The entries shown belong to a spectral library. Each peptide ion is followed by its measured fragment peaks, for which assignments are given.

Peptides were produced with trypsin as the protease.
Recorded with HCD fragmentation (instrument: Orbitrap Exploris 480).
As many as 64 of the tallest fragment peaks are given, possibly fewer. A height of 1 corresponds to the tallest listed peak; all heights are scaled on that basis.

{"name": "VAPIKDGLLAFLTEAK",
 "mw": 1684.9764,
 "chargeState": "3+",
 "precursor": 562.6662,
 "peakList": [[143.118, 1.000, "a(2)"], [171.113, 0.708, "b(2)"], [708.393, 0.664, "y(6)"], [779.427, 0.659, "y(7)"], [120.081, 0.523, "immonium F"], [448.239, 0.477, "y(4)"], [183.149, 0.401, "int. PI-CO"], [129.102, 0.354, "y(1)-H2O"], [1026.577, 0.344], [218.149, 0.284, "y(2)"], [808.489, 0.220], [1177.641, 0.216, "y(11)"], [624.369, 0.215, "b(6)"], [758.439, 0.211, "y(14)^2"], [355.236, 0.202, "int. GLLA"], [513.787, 0.179], [737.459, 0.172], [695.406, 0.167], [892.517, 0.163, "y(8)"], [211.144, 0.155, "int. PI"], [1305.741, 0.148, "y(12)"], [147.113, 0.145, "y(1)"], [653.374, 0.141, "y(12)^2"], [800.483, 0.138], [929.518, 0.128], [227.102, 0.128], [794.480, 0.128, "b(8)"], [175.119, 0.112], [191.118, 0.108, "int. AF-CO"], [390.753, 0.099], [687.397, 0.096], [1062.624, 0.088, "y(10)"], [347.194, 0.085, "y(3)"], [233.165, 0.081, "int. FL-CO"], [298.691, 0.080], [339.238, 0.079, "int. PIK"], [369.232, 0.078], [527.319, 0.073], [136.076, 0.072], [219.113, 0.070, "int. AF"], [955.561, 0.069], [596.376, 0.068, "a(6)"], [185.128, 0.066, "int. LA"], [130.087, 0.063, "y(1)-NH3"], [261.159, 0.060, "int. FL"], [978.595, 0.058, "b(10)"], [404.749, 0.058], [1063.614, 0.056], [286.140, 0.053, "int. DGL"], [102.055, 0.051, "immonium E"], [414.233, 0.049, "int. IKDG"], [199.108, 0.047], [793.965, 0.047, "y(15)^2"], [795.472, 0.046], [329.182, 0.045, "y(3)-H2O"], [169.097, 0.041, "int. AP"], [499.324, 0.041], [126.055, 0.041], [244.129, 0.040, "int. KD"], [544.280, 0.040], [573.355, 0.040], [387.270, 0.039], [598.351, 0.038], [302.133, 0.037, "int. TEA"]]}
Confidence: high, 98%

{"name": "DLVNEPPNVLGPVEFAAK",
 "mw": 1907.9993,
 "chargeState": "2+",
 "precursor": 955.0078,
 "peakList": [[1338.740, 1.000, "y(13)"], [669.874, 0.704, "y(13)^2"], [818.440, 0.343, "y(8)"], [229.118, 0.288, "b(2)"], [571.271, 0.255, "b(5)"], [931.523, 0.237, "y(9)"], [1241.687, 0.232, "y(12)"], [328.187, 0.155, "b(3)"], [244.092, 0.144, "int. NE"], [201.123, 0.133, "a(2)"], [442.229, 0.094, "b(4)"], [761.421, 0.087, "y(7)"], [214.118, 0.080, "int. VN"], [343.161, 0.078, "int. VNE"], [1581.821, 0.070, "y(15)"], [521.308, 0.064, "int. PPNVL"], [1467.778, 0.062, "y(14)"], [472.202, 0.060], [436.255, 0.056, "y(4)"], [408.224, 0.052, "int. PPNV"], [1030.595, 0.049, "y(10)"], [978.492, 0.048, "b(9)"], [226.081, 0.048, "int. NE-H2O"], [218.149, 0.045, "y(2)"], [1144.636, 0.041, "y(11)"], [359.119, 0.041], [554.244, 0.041, "b(5)-NH3"], [903.490, 0.040], [341.146, 0.039, "int. NEP"], [147.113, 0.038, "y(1)"], [543.276, 0.038, "a(5)"], [519.255, 0.037], [565.296, 0.036, "y(5)"], [1192.638, 0.036], [289.187, 0.034, "y(3)"], [1091.576, 0.033, "b(10)"], [309.156, 0.032, "int. PPN"], [526.251, 0.032], [1121.600, 0.031], [120.081, 0.028, "immonium F"], [1321.729, 0.028, "y(13)-H2O M+1"], [1449.788, 0.028], [129.102, 0.026, "y(1)-H2O"], [1320.728, 0.025, "y(13)-H2O"], [651.304, 0.024, "b(6)-NH3"], [412.207, 0.024], [313.138, 0.023], [323.134, 0.022, "int. NEP-H2O"], [216.098, 0.022, "int. NE-CO"], [1340.713, 0.021], [484.241, 0.021], [668.323, 0.021, "b(6)"], [553.260, 0.021, "b(5)-H2O"], [1050.571, 0.021], [326.133, 0.020], [621.348, 0.019, "y(12)^2"], [979.480, 0.019], [458.188, 0.018], [355.196, 0.018], [946.497, 0.018, "p-NH3^2"], [774.450, 0.017], [283.165, 0.017], [961.462, 0.017, "b(9)-NH3"], [1210.648, 0.016]]}
Confidence: high, 99%

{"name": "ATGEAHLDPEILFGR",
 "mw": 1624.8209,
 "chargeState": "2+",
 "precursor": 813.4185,
 "peakList": [[414.271, 1.000], [831.472, 0.956, "y(7)"], [946.497, 0.492, "y(8)"], [795.354, 0.450, "b(8)"], [1059.582, 0.428, "y(9)"], [1056.599, 0.426], [804.427, 0.423, "p-H2O^2"], [943.515, 0.406], [1185.646, 0.370], [567.252, 0.325, "b(6)"], [175.119, 0.318, "y(1)"], [486.313, 0.294], [942.513, 0.284], [169.134, 0.250], [796.373, 0.242], [680.333, 0.235, "b(7)"], [1055.597, 0.223], [569.293, 0.218], [129.102, 0.217], [829.466, 0.216], [485.310, 0.214], [1196.642, 0.211, "y(10)"], [328.186, 0.193], [828.471, 0.180], [539.258, 0.179, "a(6)"], [714.887, 0.174], [440.251, 0.159], [1184.634, 0.156], [598.827, 0.150, "y(10)^2"], [657.386, 0.145], [634.341, 0.137, "y(11)^2"], [197.128, 0.136], [682.374, 0.133], [110.071, 0.133, "immonium H"], [312.154, 0.132], [244.130, 0.122], [803.940, 0.120], [120.081, 0.118, "immonium F"], [1428.742, 0.116], [551.283, 0.114], [400.228, 0.113], [1267.690, 0.100, "y(11)"], [727.384, 0.100, "y(13)^2"], [204.135, 0.099], [652.343, 0.098, "a(7)"], [1188.575, 0.093], [585.383, 0.090], [229.119, 0.090], [492.296, 0.089, "y(4)"], [625.262, 0.089], [698.468, 0.087], [399.224, 0.087], [209.103, 0.082], [201.124, 0.078], [226.119, 0.077], [359.242, 0.076], [667.385, 0.075], [778.390, 0.074], [147.113, 0.072], [359.158, 0.071, "b(4)"], [797.424, 0.070], [497.280, 0.069], [443.236, 0.067], [605.380, 0.063, "y(5)"]]}
Confidence: high, 99%